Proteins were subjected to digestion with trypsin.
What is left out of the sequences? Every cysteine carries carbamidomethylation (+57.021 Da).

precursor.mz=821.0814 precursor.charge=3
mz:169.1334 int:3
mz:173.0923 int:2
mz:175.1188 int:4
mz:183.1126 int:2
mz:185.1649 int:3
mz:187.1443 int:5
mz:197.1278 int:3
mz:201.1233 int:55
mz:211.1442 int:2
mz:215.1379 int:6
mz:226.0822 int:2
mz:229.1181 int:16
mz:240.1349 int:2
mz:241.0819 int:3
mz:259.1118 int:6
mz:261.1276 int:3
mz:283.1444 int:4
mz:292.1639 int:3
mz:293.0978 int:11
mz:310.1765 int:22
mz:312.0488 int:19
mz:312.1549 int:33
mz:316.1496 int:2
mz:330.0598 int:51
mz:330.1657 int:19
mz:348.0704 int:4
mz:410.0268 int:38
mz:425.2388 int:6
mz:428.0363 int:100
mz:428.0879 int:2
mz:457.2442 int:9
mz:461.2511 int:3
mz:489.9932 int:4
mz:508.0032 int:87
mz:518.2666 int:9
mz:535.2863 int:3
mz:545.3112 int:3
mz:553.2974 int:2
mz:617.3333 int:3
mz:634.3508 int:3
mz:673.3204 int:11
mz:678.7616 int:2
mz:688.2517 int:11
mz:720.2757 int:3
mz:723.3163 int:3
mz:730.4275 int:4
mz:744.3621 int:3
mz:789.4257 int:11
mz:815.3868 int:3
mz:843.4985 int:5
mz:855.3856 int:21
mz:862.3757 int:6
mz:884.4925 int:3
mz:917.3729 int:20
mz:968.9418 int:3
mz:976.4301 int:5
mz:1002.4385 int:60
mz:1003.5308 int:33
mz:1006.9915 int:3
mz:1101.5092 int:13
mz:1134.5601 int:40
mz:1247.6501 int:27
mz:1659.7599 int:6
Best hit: (-17.03)-QLINTVHVDMLIVPLRDEEDE - 0.90
Formula: C107H173N27O37S
Theoretical neutral mass: 2460.2206 Da
Error: +0.7 ppm
Order not fixed by the main ion series: Q1-T5, V6-H7, V8-D9, P14-E21
Peak identities:
mz:169.1334 int:3 [unassigned]
mz:173.0923 int:2 [unassigned]
mz:175.1188 int:4 [unassigned]
mz:183.1126 int:2 [unassigned]
mz:185.1649 int:3 [unassigned]
mz:187.1443 int:5 [unassigned]
mz:197.1278 int:3 [a2]
mz:201.1233 int:55 [unassigned]
mz:211.1442 int:2 [unassigned]
mz:215.1379 int:6 [unassigned]
mz:226.0822 int:2 [unassigned]
mz:229.1181 int:16 [unassigned]
mz:240.1349 int:2 [unassigned]
mz:241.0819 int:3 [unassigned]
mz:259.1118 int:6 [unassigned]
mz:261.1276 int:3 [unassigned]
mz:283.1444 int:4 [unassigned]
mz:292.1639 int:3 [unassigned]
mz:293.0978 int:11 [unassigned]
mz:310.1765 int:22 [unassigned]
mz:312.0488 int:19 [unassigned]
mz:312.1549 int:33 [unassigned]
mz:316.1496 int:2 [unassigned]
mz:330.0598 int:51 [unassigned]
mz:330.1657 int:19 [unassigned]
mz:348.0704 int:4 [unassigned]
mz:410.0268 int:38 [unassigned]
mz:425.2388 int:6 [unassigned]
mz:428.0363 int:100 [unassigned]
mz:428.0879 int:2 [unassigned]
mz:457.2442 int:9 [unassigned]
mz:461.2511 int:3 [unassigned]
mz:489.9932 int:4 [unassigned]
mz:508.0032 int:87 [unassigned]
mz:518.2666 int:9 [unassigned]
mz:535.2863 int:3 [b5-H2O]
mz:545.3112 int:3 [unassigned]
mz:553.2974 int:2 [b5]
mz:617.3333 int:3 [unassigned]
mz:634.3508 int:3 [b6-H2O]
mz:673.3204 int:11 [unassigned]
mz:678.7616 int:2 [unassigned]
mz:688.2517 int:11 [unassigned]
mz:720.2757 int:3 [unassigned]
mz:723.3163 int:3 [unassigned]
mz:730.4275 int:4 [unassigned]
mz:744.3621 int:3 [unassigned]
mz:789.4257 int:11 [b7]
mz:815.3868 int:3 [unassigned]
mz:843.4985 int:5 [unassigned]
mz:855.3856 int:21 [unassigned]
mz:862.3757 int:6 [unassigned]
mz:884.4925 int:3 [unassigned]
mz:917.3729 int:20 [unassigned]
mz:968.9418 int:3 [unassigned]
mz:976.4301 int:5 [unassigned]
mz:1002.4385 int:60 [y8]
mz:1003.5308 int:33 [b9]
mz:1006.9915 int:3 [unassigned]
mz:1101.5092 int:13 [y9]
mz:1134.5601 int:40 [b10]
mz:1247.6501 int:27 [b11]
mz:1659.7599 int:6 [unassigned]